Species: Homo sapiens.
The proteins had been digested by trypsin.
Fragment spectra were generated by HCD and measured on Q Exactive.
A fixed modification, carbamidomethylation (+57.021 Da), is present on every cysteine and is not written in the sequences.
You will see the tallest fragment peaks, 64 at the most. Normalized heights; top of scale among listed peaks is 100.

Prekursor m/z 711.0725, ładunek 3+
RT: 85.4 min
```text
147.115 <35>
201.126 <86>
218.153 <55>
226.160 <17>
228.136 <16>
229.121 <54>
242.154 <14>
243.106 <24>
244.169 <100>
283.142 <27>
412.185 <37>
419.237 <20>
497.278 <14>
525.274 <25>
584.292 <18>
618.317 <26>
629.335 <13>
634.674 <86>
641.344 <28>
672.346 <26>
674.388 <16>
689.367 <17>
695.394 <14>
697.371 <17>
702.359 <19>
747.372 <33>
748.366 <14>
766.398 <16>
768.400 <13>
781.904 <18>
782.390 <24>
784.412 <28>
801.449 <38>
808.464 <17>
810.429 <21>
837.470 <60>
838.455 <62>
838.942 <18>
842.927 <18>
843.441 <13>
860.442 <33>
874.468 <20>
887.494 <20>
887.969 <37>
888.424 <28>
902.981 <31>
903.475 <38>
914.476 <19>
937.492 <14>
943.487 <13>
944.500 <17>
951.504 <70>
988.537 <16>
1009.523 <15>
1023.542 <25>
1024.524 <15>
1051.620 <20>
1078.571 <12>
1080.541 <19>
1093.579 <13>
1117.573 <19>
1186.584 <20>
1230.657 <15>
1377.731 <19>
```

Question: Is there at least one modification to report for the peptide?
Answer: No modifications to list.

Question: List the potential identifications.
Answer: LAFHDISPQAPTHFLVIPK (99%)

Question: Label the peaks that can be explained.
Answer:
244.17,y2
838.46,b15++
887.97,b16++
147.12,y1
784.41,b7
1051.62,y9
1080.54,b10
781.90,b14++
584.29,b5
944.50,b17++
697.37,b6
766.40,b7-H2O
674.39,y12++
1009.52,b9
695.39,internal PTHFLV

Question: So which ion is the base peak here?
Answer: Identity of m/z 244.169: y2 - the last 2 residues (PK), charge 1+.

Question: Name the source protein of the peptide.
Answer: Adenosine 5'-monophosphoramidase HINT1 (HINT1, P49773), residues 39 to 57.

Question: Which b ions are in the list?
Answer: b5, b6, b7, b9, b10, b14, b15, b16 and b17.

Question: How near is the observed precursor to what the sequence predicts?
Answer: The theoretical m/z is 711.0615, which gives an error of +15.5 ppm.